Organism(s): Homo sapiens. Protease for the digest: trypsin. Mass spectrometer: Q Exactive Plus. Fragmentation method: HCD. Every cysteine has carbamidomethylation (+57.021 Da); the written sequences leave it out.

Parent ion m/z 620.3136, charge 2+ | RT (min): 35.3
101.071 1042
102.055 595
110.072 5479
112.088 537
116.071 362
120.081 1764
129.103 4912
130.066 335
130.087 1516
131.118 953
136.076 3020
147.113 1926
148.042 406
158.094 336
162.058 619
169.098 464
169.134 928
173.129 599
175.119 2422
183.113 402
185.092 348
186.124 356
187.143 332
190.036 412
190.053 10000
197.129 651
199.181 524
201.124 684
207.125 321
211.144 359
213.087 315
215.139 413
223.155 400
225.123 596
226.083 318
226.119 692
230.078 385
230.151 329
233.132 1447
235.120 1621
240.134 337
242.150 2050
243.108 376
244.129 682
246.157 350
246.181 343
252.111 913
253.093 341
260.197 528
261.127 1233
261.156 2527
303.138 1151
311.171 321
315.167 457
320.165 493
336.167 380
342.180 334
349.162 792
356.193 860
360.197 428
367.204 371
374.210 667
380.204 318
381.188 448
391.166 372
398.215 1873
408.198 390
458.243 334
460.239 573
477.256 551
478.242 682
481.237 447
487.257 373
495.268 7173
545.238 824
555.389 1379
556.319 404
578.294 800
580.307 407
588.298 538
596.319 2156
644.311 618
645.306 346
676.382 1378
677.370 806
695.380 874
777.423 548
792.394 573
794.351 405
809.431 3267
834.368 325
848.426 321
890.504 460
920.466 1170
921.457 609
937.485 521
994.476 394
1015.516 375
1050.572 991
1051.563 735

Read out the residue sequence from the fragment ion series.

Precursor at m/z 620.3136 and 2+, hence neutral mass 1238.613 Da.

y ladder from the C-terminus, baseline water + proton = 19.018:
y1 147.113: +128.095 = K
y2 261.156: +114.043 = N
y3 398.215: +137.059 = H
y4 495.268: +97.053 = P
y5 596.319: +101.051 = T
y6 695.380: +99.061 = V
y7 809.431: +114.051 = N
y8 937.485: +128.054 = Q
y9 1050.572: +113.087 = L/I
From the end of the y ladder to the whole peptide (MH+): 189.05 = M(+15.99) with the terminal +42.01

b ions read from the N-terminal end; the starting point is a proton (1.007):
b1 190.053: +189.046 = M(+15.99) with the terminal +42.01
b2 303.138: +113.085 = L/I
b4 545.238: +242.100 = a gap, perhaps N + Q
b5 644.311: +99.073 = V

Peptide match [Acetyl]-M[Oxidation]LQNVTPHNK; calc. mass 1238.608 Da. The masses do not tell L from I, so that choice is not read from the ladders.

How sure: 99%
Identified fragments:
* 101.071 = imm(Q)
* 110.072 = imm(H)
* 129.103 = y1-H2O
* 130.087 = y1-NH3
* 147.113 = y1
* 162.058 = a1
* 173.129 = VT-CO internal
* 183.113 = VT-H2O internal
* 190.053 = b1
* 201.124 = VT internal
* 207.125 = PH-CO internal
* 235.120 = PH internal
* 242.150 = LQ internal
* 243.108 = QN internal
* 244.129 = y2-NH3
* 252.111 = HN internal
* 261.156 = y2
* 303.138 = b2
* 315.167 = NVT internal
* 336.167 = TPH internal
* 342.180 = QNV internal
* 349.162 = PHN internal
* 356.193 = LQN internal
* 380.204 = y3-H2O
* 381.188 = y3-NH3
* 398.215 = y3
* 460.239 = y8-H2O^2
* 477.256 = y4-H2O
* 478.242 = y4-NH3
* 481.237 = b8-H2O^2
* 495.268 = y4
* 545.238 = b4
* 580.307 = b5-CH4SO
* 596.319 = y5
* 644.311 = b5
* 677.370 = y6-H2O
* 695.380 = y6
* 792.394 = y7-NH3
* 809.431 = y7
* 920.466 = y8-NH3
* 937.485 = y8
* 1050.572 = y9